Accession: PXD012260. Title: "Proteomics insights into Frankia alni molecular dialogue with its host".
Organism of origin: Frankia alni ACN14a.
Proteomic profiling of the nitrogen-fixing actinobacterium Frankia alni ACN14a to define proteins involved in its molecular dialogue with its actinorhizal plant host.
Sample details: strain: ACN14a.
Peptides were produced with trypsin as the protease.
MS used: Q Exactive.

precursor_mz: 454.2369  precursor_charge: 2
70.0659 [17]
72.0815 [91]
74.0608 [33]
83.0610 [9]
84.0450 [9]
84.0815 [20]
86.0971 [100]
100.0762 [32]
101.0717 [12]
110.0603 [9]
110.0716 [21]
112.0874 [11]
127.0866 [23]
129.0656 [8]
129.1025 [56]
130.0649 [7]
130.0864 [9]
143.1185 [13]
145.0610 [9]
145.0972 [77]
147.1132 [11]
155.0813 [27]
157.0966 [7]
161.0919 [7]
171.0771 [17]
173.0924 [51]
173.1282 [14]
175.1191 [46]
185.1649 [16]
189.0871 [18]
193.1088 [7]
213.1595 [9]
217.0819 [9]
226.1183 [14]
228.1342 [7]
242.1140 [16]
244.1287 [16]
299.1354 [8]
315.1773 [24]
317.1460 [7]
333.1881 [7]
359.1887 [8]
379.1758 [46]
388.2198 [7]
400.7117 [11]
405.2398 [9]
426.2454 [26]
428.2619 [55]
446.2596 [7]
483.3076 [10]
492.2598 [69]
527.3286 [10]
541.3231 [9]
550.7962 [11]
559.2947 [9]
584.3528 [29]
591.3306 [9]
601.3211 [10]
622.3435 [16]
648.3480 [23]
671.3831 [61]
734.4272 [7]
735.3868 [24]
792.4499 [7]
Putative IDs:
1) ATSGVIGM[+15.9949]R: very strong, 99%
Elemental formula: C36H66N12O13S
Bond coverage: 6 of 8
Precursor neutral mass: 906.459 Da
Residues whose order the peaks leave open: A1-T2, G7-M8
Ions assigned: 175.1191 is y1; 379.1758 is y3; 492.2598 is y4; 591.3306 is y5; 648.3480 is y6; 735.3868 is y7; 173.0924 is b2; 317.1460 is b4; 315.1773 is y3-CH4SO; 428.2619 is y4-CH4SO; 527.3286 is y5-CH4SO; 584.3528 is y6-CH4SO; 671.3831 is y7-CH4SO; 359.1887 is y7-H2O++; 155.0813 is b2-H2O; 242.1140 is b3-H2O; 299.1354 is b4-H2O; 145.0972 is a2; 129.1025 is GV-CO internal; 145.0610 is SG internal; 157.0966 is GV internal; 161.0919 is TS-CO internal; 171.0771 is TS-H2O internal; 185.1649 is VI-CO internal; 189.0871 is TS internal; 213.1595 is VI internal; 226.1183 is SGV-H2O internal; 244.1287 is SGV internal; 72.0815 is Imm-V; 74.0608 is Imm-T; 86.0971 is Imm-L/I; 112.0874 is Imm-R-NH3